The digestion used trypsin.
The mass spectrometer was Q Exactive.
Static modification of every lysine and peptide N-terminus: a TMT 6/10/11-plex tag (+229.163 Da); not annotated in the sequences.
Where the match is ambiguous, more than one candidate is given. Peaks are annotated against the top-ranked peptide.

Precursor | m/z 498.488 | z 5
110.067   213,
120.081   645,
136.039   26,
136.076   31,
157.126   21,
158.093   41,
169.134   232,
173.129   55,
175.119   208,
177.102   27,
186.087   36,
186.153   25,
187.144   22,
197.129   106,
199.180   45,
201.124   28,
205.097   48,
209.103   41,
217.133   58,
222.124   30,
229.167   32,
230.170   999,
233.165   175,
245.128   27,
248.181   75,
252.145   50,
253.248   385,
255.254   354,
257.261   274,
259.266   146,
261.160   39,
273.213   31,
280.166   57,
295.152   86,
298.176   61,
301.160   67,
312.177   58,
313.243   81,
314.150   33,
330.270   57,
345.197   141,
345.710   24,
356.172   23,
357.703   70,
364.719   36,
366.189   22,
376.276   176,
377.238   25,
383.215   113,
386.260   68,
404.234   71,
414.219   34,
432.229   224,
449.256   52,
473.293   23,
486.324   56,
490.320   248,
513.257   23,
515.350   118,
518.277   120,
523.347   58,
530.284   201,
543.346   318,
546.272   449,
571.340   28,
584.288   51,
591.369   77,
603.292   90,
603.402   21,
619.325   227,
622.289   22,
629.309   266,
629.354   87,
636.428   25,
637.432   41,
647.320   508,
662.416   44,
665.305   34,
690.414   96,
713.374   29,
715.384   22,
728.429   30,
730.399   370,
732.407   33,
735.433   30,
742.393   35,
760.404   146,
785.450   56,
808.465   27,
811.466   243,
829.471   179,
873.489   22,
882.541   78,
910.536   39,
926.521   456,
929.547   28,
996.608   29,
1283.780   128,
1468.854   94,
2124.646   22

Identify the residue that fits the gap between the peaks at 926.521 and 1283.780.
The observed gap, 357.259, agrees with the residue mass of lysine (K) with a TMT 6/10/11-plex tag, 357.258.

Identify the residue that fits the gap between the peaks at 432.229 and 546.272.
Peak-to-peak difference 114.043; matches asparagine (N), residue mass 114.043.

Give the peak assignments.
y(1) at 175.12; y(2) at 312.18; y(3) at 383.22; y(4) at 530.28; y(5) at 629.35; y(6) at 730.40; y(7) at 829.47; y(8) at 926.52; y(9) at 1283.78; y(11) at 1468.85; y(12)++ at 808.47; b(1) at 345.20; b(2) at 432.23; b(3) at 546.27; b(4) at 647.32; b(5) at 760.40; b(6) at 873.49; y(1)-NH3 at 158.09; y(2)-NH3 at 295.15; y(3)-NH3 at 366.19; y(4)-NH3 at 513.26; y(6)-NH3 at 713.37; b(2)-H2O at 414.22; b(4)-H2O at 629.31; b(5)-H2O at 742.39; a(2) at 404.23; a(3) at 518.28; a(4) at 619.33; a(5) at 732.41; internal-PV-CO at 169.13; internal-VT-CO at 173.13; internal-FG-CO at 177.10; internal-GQ at 186.09; internal-PV at 197.13; internal-VT at 201.12; internal-FG at 205.10; internal-AH at 209.10; internal-LF-CO at 233.17; internal-LF at 261.16; internal-PVT-H2O at 280.17; internal-PVT at 298.18; internal-FAH at 356.17; internal-QK at 486.32; internal-GQK at 543.35; internal-FGQK at 690.41; immonium F at 120.08; whole tag at 230.17

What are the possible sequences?
  DSNTLLFGQKPVTVFAHR (very strong, 99%)

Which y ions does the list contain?
y1, y2, y3, y4, y5, y6, y7, y8, y9, y11 and y12.